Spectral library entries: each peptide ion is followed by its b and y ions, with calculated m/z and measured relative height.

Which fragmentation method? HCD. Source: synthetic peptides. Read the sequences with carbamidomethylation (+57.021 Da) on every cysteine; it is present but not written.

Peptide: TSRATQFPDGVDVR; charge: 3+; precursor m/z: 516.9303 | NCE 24
175.119 1 [y1]
274.187 23 [y2]
323.169 11 [b6^2+]
379.196 87 [y7^2+]
389.214 4 [y3]
396.704 16 [b7^2+]
416.225 1 [b4]
445.230 2 [b8^2+]
452.730 15 [y8^2+]
488.283 2 [y4]
502.743 2 [b9^2+]
531.254 1 [b10^2+]
545.304 19 [y5]
580.788 1 [b11^2+]
645.331 56 [b6]
660.331 23 [y6]
680.852 1 [y12^2+]
724.368 1 [y13^2+]
757.384 100 [y7]
792.400 62 [b7]
904.452 6 [y8]
1061.501 1 [b10]

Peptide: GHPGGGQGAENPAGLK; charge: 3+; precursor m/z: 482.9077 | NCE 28
147.113 11 [y1]
195.088 32 [b2]
232.106 2 [b6^2+]
243.158 23 [y5^2+]
260.197 4 [y2]
296.135 29 [b7^2+]
300.179 6 [y6^2+]
317.218 18 [y3]
324.646 31 [b8^2+]
360.165 24 [b9^2+]
364.701 6 [y7^2+]
388.255 6 [y4]
400.219 7 [y8^2+]
406.183 5 [b5]
424.686 7 [b10^2+]
428.730 4 [y9^2+]
463.205 20 [b6]
481.707 6 [b11^2+]
485.308 89 [y5]
565.752 3 [b13^2+]
591.263 29 [b7]
594.263 3 [b14^2+]
599.351 77 [y6]
626.818 26 [y14^2+]
648.285 70 [b8]
719.322 30 [b9]
728.394 100 [y7]
799.431 15 [y8]
848.365 10 [b10]
856.452 43 [y9]
962.407 5 [b11]

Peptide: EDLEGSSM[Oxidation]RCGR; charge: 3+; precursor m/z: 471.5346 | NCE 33
175.119 3 [y1]
232.140 2 [y2]
245.077 15 [b2]
274.640 2 [y4^2+]
348.157 2 [y5^2+]
358.161 4 [b3]
391.673 7 [y6^2+]
392.171 5 [y3]
435.189 9 [y7^2+]
463.700 100 [y8^2+]
511.216 1 [b9^2+]
528.221 69 [y9^2+]
548.272 1 [y4]
584.763 22 [y10^2+]
642.277 9 [y11^2+]

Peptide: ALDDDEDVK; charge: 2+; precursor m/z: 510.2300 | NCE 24
147.113 2 [y1]
185.128 27 [b2]
246.181 7 [y2]
300.155 4 [b3]
361.208 1 [y3]
415.182 1 [b4]
418.169 1 [y7^2+]
474.711 9 [y8^2+]
490.251 2 [y4]
530.209 1 [b5]
605.278 4 [y5]
659.252 1 [b6]
720.305 12 [y6]
774.279 2 [b7]
835.332 100 [y7]
873.347 1 [b8]
948.416 3 [y8]

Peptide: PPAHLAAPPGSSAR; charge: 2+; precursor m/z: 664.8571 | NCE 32
175.119 20 [y1]
195.113 3 [b2]
266.150 9 [b3]
403.209 25 [b4]
516.293 29 [b5]
532.286 20 [y11^2+]
574.294 6 [y6]
587.330 24 [b6]
616.331 45 [y13^2+]
658.367 37 [b7]
671.347 100 [y7]
742.384 46 [y8]
755.420 6 [b8]
813.421 100 [y9]
926.505 64 [y10]
1063.564 21 [y11]
1134.601 37 [y12]
1231.654 5 [y13]

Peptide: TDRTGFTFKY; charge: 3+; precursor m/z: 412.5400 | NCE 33
182.081 25 [y1]
187.095 2 [b3^2+]
217.082 5 [b2]
229.126 1 [y3^2+]
237.619 1 [b4^2+]
266.130 3 [b5^2+]
279.650 7 [y4^2+]
310.176 100 [y2]
339.664 2 [b6^2+]
353.184 1 [y5^2+]
373.183 17 [b3]
432.219 2 [y7^2+]
457.245 35 [y3]
474.231 7 [b4]
510.269 6 [y8^2+]
527.769 4 [b9^2+]
531.252 92 [b5]
558.292 34 [y4]
567.783 17 [y9^2+]
678.321 61 [b6]
705.361 3 [y5]
779.368 15 [b7]
863.430 1 [y7]
926.437 2 [b8]

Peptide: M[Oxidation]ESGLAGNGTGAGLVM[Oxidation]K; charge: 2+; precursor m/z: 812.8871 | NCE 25
147.113 9 [y1]
277.085 51 [b2]
294.148 37 [y2]
364.117 25 [b3]
393.217 26 [y3]
421.139 21 [b4]
506.301 6 [y4]
534.223 37 [b5]
546.279 2 [y12^2+]
563.322 27 [y5]
605.260 39 [b6]
631.332 2 [y14^2+]
634.359 8 [y6]
662.281 7 [b7]
674.848 11 [y15^2+]
691.381 25 [y7]
739.369 1 [y16^2+]
776.324 12 [b8]
792.428 12 [y8]
833.346 4 [b9]
849.450 37 [y9]
934.393 5 [b10]
963.493 19 [y10]
991.415 2 [b11]
1020.514 100 [y11]
1062.452 5 [b12]
1091.551 83 [y12]
1119.474 1 [b13]
1204.635 11 [y13]
1232.558 5 [b14]
1261.657 25 [y14]
1331.626 8 [b15]
1348.689 24 [y15]
1477.732 2 [y16]
1478.661 3 [b16]

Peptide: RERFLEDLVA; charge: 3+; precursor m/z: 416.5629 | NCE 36
189.123 1 [y2]
221.630 2 [b3^2+]
286.151 1 [b2]
295.164 1 [b4^2+]
351.706 1 [b5^2+]
416.227 8 [b6^2+]
417.234 1 [y4]
442.252 1 [b3]
473.741 100 [b7^2+]
530.283 3 [b8^2+]
831.447 1 [b6]
946.474 1 [b7]
1059.558 1 [b8]

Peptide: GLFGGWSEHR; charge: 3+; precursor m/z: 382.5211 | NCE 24
156.593 1 [y2^2+]
171.113 21 [b2]
175.119 12 [y1]
264.630 3 [y4^2+]
312.178 23 [y2]
318.181 1 [b3]
357.670 15 [y5^2+]
375.203 1 [b4]
386.180 34 [y6^2+]
414.691 100 [y7^2+]
441.220 14 [y3]
488.225 91 [y8^2+]
528.253 72 [y4]
714.332 12 [y5]
771.353 26 [y6]
828.375 37 [y7]

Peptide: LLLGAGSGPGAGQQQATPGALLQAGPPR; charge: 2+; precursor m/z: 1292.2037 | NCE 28
175.119 3 [y1]
227.175 2 [b2]
272.172 2 [y2]
369.224 20 [y3]
426.246 25 [y4]
468.318 2 [b5]
497.283 18 [y5]
525.340 2 [b6]
612.372 2 [b7]
625.342 18 [y6]
669.393 4 [b8]
738.426 13 [y7]
766.446 1 [b9]
823.467 2 [b10]
851.510 10 [y8]
894.504 10 [b11]
922.547 3 [y9]
951.526 2 [b12]
958.011 27 [y20^2+]
979.568 3 [y10]
986.522 18 [y21^2+]
1030.038 4 [y22^2+]
1058.548 13 [y23^2+]
1076.621 100 [y11]
1079.584 6 [b13]
1094.067 3 [y24^2+]
1122.578 8 [y25^2+]
1177.669 26 [y12]
1179.120 7 [y26^2+]
1207.643 5 [b14]
1248.706 17 [y13]
1335.702 5 [b15]
1376.765 13 [y14]
1406.739 7 [b16]
1504.823 11 [y15]
1507.786 14 [b17]
1632.882 3 [y16]
1689.903 14 [y17]
1732.898 1 [b20]
1760.940 1 [y18]
1817.962 1 [y19]
1915.014 2 [y20]
1972.036 2 [y21]